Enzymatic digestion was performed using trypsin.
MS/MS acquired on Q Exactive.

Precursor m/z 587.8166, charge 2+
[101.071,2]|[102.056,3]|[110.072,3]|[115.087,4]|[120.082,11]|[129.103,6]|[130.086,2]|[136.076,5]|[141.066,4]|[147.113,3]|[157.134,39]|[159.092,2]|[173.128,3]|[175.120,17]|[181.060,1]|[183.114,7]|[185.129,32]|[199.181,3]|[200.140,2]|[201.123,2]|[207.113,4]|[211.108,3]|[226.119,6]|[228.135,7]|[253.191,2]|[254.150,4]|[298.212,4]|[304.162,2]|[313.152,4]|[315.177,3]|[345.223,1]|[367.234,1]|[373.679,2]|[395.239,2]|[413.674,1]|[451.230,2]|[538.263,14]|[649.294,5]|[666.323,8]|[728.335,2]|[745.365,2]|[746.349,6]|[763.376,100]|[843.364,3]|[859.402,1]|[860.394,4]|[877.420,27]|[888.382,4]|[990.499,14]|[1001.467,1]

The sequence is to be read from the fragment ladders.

For the precursor at m/z 587.8166 in charge state 2+, the neutral mass is 1173.619 Da.

y series, reading in from the C-terminus, initial value water plus a proton (19.018):
y1 175.120: +156.102 = R
y2 304.162: +129.042 = E
y3 451.230: +147.068 = F
y4 538.263: +87.033 = S
y5 666.323: +128.060 = Q
y6 763.376: +97.053 = P
y7 877.420: +114.044 = N
y8 990.499: +113.079 = L/I
From the last y ion to the whole peptide (MH+): 184.13 = a gap consistent with A + L/I

b series from the N-terminal end, starting value H+ (1.007):
b2 185.129: +184.122 = a gap consistent with A + L/I
b3 298.212: +113.083 = L/I

Together the steps give [184.122]LNPQSFER, with each open stretch written as its mass. L stands for leucine or isoleucine, which have the same mass.

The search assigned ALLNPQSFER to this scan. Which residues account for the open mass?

The gap of 184.122 is AL, calculated 184.121.
Its calculated mass is 1173.614 Da, and the precursor gives 1173.619.

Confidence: confident
Ion assignments: {"175.120": "y1", "304.162": "y2", "451.230": "y3", "538.263": "y4", "666.323": "y5", "763.376": "y6", "877.420": "y7", "990.499": "y8", "185.129": "b2", "298.212": "b3", "649.294": "y5-NH3", "745.365": "y6-H2O", "746.349": "y6-NH3", "373.679": "y6-NH3^2", "859.402": "y7-H2O", "860.394": "y7-NH3", "157.134": "a2", "200.140": "LN-CO internal", "226.119": "PQ internal", "228.135": "LN internal", "313.152": "PQS internal", "101.071": "Q immonium", "102.056": "E immonium", "120.082": "F immonium"}